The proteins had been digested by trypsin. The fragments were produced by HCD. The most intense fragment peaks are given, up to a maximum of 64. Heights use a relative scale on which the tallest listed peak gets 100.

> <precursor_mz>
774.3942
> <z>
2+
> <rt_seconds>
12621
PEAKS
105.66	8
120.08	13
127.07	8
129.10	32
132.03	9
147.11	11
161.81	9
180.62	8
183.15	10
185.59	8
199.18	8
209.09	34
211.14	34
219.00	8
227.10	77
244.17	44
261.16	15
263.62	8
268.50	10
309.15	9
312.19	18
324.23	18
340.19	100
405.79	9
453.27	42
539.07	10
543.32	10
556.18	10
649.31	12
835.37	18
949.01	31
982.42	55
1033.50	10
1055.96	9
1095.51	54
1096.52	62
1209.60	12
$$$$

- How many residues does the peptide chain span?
  Peptide length = 13 residues.

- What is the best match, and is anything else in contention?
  {"[Acetyl]-SPLIIFADC[Carbamidomethyl]DLNK": "99%"}

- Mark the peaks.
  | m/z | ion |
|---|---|
| 340.19 | b3 |
| 227.10 | b2 |
| 1096.52 | y9 13C |
| 982.42 | y8 |
| 1095.51 | y9 |
| 453.27 | b4 |
| 209.09 | b2-18 |
| 211.14 | PL internal |
| 129.10 | y1-18 |
| 324.23 | PLI internal |
| 312.19 | a3 |
| 835.37 | y7 |
| 261.16 | y2 |
| 120.08 | Imm-F |
| 649.31 | y5 |
| 147.11 | y1 |
| 183.15 | PL-28 internal |

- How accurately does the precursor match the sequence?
  Referenced to the computed m/z of 774.3923, the error is +2.4 ppm.

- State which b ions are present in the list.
  b2, b3 and b4.